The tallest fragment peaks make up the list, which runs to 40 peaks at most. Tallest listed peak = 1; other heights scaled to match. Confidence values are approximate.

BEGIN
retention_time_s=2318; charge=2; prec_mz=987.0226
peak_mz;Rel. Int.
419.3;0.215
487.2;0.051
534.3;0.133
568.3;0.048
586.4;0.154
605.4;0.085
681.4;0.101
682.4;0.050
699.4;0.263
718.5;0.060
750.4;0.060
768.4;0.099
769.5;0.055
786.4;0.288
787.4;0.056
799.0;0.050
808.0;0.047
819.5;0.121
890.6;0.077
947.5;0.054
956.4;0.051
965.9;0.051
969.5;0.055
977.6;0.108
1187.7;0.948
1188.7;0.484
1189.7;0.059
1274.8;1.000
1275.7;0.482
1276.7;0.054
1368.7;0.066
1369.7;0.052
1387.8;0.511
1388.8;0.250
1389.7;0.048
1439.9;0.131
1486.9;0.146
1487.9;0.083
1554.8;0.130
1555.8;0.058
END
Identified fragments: y3+ +PFR (419.3), y4+ +D (534.3), y5+ +A (605.4), y6+ +L (718.5), y7+ +T (819.5), y8+ +A (890.6), y9+ +S (977.6), y11+ +PI (1187.7), y12+ +S (1274.8), y13+ +L (1387.8), y14+ +V (1486.9), y15++ +Q (808.0), b5+ (487.2), b6+ +V (586.4), b7+ +L (699.4), b8+ +S (786.4), b14+ (1368.7), b15+ +A (1439.9), b16+ +D (1554.8), y15-H2O++ (799.0), b6-H2O+ (568.3), b7-H2O+ (681.4), b8-H2O+ (768.4), b8+ M+1 (787.4), y11+ M+1 (1188.7), y12+ M+1 (1275.7), y13+ M+1 (1388.8), y14+ M+1 (1487.9), b16+ M+1 (1555.8)
Candidates, best first:
1. SGDVQVLSPISATLADPFR (very high)
Elemental formula: C87H141N23O29; Calculated mass: 1972.0266 Da; Precursor mass error: +2.1 ppm; Intensity explained: 91%; Backbone bonds with an ion: 12 of 18; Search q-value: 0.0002; Taxon: Bifidobacterium longum; Residues whose order the peaks leave open: S1-V4, P9-I10, P17-R19

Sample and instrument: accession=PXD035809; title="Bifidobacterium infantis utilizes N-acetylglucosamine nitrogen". The study covers Bifidobacterium longum subsp. infantis and Bifidobacterium longum subsp. infantis ATCC 15697 = JCM 1222 = DSM 20088. Sample details: strain: ATCC 15697 (UMA 272); material: cells; medium: modified MRS with L-cysteine 0.03% only; time: mid-exponential phase. Proteins were subjected to digestion with trypsin. Mass spectrometer: Orbitrap Fusion. MS2 resolution: low (0.5 m/z tolerance).